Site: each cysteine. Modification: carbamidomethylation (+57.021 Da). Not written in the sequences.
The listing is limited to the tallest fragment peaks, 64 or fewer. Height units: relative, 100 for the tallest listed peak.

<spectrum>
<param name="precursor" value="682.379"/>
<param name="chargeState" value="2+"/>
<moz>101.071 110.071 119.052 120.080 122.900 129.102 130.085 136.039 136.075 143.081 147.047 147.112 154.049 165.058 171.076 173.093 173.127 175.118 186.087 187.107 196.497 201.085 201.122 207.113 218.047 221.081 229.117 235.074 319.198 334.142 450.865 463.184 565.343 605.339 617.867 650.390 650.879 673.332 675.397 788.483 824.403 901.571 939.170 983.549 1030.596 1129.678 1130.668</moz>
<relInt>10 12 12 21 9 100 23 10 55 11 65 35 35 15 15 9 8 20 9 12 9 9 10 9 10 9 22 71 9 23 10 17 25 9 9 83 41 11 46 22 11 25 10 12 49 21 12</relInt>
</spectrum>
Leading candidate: SM[Oxidation]VELLKVETAK
Conf.: confident, 99%
Elemental formula: C59H106N14O20S
Calculated monoisotopic mass: 1362.7429 Da
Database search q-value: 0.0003
Measured neutral mass: 1362.743 Da
Fragment annotation:
- 129.102: y1-H2O
- 235.074: b2
- 675.397: y6
- 147.112: y1
- 901.571: y8
- 565.343: y10^2
- 334.142: b3
- 130.085: y1-NH3
- 788.483: y7
- 1129.678: y10
- 463.184: b4
- 171.076: b2-CH4SO
- 201.122: y2-NH3
- 319.198: y3

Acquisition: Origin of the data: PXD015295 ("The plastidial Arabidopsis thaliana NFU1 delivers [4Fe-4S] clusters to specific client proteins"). This one is from Arabidopsis thaliana. Conditions of this sample: material: seedlings; time: 14 days; extract: anti-GFP co-immunoprecipitate. The protease here was trypsin. MS/MS acquired on Q Exactive. The software merged each recognised isotope cluster into one peak at charge 1.